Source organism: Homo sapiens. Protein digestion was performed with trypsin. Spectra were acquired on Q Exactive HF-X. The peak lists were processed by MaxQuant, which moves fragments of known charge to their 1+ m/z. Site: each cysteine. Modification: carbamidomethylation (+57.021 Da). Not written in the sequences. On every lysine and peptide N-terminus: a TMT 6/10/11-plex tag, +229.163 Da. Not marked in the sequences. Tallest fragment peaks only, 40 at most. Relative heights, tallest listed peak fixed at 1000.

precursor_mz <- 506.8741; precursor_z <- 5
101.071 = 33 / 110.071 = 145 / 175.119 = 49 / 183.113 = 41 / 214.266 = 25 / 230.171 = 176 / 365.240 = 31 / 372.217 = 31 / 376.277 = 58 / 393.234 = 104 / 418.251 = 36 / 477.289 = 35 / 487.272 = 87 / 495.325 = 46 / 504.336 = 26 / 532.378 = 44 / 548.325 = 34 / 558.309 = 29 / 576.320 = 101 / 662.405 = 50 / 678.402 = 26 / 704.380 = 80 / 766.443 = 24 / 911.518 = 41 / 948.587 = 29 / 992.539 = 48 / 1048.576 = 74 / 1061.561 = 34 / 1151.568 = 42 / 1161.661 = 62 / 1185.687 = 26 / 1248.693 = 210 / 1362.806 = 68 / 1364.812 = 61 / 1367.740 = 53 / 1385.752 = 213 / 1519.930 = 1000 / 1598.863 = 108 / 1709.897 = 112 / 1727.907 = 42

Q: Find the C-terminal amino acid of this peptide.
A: R, that is, arginine.

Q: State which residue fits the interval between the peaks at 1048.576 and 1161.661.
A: A residue mass of 113.084, that of leucine or isoleucine (L/I), matches the observed gap of 113.085.

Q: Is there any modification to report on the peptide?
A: No, nothing to report.

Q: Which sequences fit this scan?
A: TSSAQVEGGVHSLHSYEKR
Probability: 99%

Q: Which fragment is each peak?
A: 175.119 y1+ +R, 532.378 y2+ +K, 911.518 y5+ +SYE, 1048.576 y6+ +H, 1161.661 y7+ +L, 1248.693 y8+ +S, 1385.752 y9+ +H, 1598.863 y12+ +GGV, 1727.907 y13+ +E, 418.251 b2+ +TS, 576.320 b4+ +SA, 704.380 b5+ +Q, 1367.740 y9-H2O+, 1709.897 y13-H2O+, 487.272 b3-H2O+, 558.309 b4-H2O+, 477.289 a3+, 548.325 a4+, 101.071 immonium Q, 110.071 immonium H, 230.171 intact tag

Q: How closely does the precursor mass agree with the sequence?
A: By calculation the m/z is 506.8741, which means an error of 0.0 ppm.

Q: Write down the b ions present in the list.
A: b2, b4 and b5.

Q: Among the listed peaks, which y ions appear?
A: y1, y2, y5, y6, y7, y8, y9, y12 and y13.